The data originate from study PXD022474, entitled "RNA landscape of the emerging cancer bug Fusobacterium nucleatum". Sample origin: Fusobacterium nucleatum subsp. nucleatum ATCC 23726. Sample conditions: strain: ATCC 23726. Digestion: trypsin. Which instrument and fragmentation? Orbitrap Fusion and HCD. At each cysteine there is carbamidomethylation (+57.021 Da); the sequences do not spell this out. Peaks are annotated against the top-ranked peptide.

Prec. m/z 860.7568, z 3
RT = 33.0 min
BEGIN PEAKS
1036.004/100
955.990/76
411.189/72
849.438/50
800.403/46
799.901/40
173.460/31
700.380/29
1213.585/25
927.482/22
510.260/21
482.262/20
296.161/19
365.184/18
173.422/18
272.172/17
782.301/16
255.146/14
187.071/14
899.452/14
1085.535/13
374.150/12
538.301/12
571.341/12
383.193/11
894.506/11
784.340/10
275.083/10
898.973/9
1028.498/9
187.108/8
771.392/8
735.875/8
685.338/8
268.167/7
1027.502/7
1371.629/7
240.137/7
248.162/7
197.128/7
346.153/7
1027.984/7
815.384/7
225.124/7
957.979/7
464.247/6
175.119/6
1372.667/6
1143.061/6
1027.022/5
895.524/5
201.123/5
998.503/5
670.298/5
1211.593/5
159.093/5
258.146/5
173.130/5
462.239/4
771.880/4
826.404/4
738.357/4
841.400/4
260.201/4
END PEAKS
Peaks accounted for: y1+ +R 175.119, y2+ +P 272.172, y4+ +WI 571.341, y5+ +E 700.380, y10+ 1213.585, y11++ +R 685.338, y12++ +T 735.875, y13++ +A 771.392, y14++ +G 799.901, y15++ +V 849.438, y16++ +V 898.973, y17++ +G 927.482, y18++ +G 955.990, y19++ +C 1036.004, y20++ +V 1085.535, y21++ +D 1143.061, b2+ +(pyro)-QL 225.124, b3+ +A 296.161, b4+ +D 411.189, b5+ +V 510.260, b6+ +C 670.298, b8+ +GG 784.340, b13+ 1211.593, y2-NH3+ 255.146, y8-H2O+ 1027.502, a2+ 197.128, a3+ 268.167, a4+ 383.193, a5+ 482.262, internal AD 187.071, internal CGG 275.083, internal VCGG 374.150, immonium W 159.093, y14++ M+1 800.403, y8-H2O+ M+1 1028.498
Candidate peptides:
1. (pyro)-QLADVCGGVVGATRPATEDEWIPR (very high, 99%)
PTMs: cyclisation to pyroglutamate on the N-terminus; Calculated mass: 2579.2438 Da; Error: +1.8 ppm; Bond coverage: 17 of 23; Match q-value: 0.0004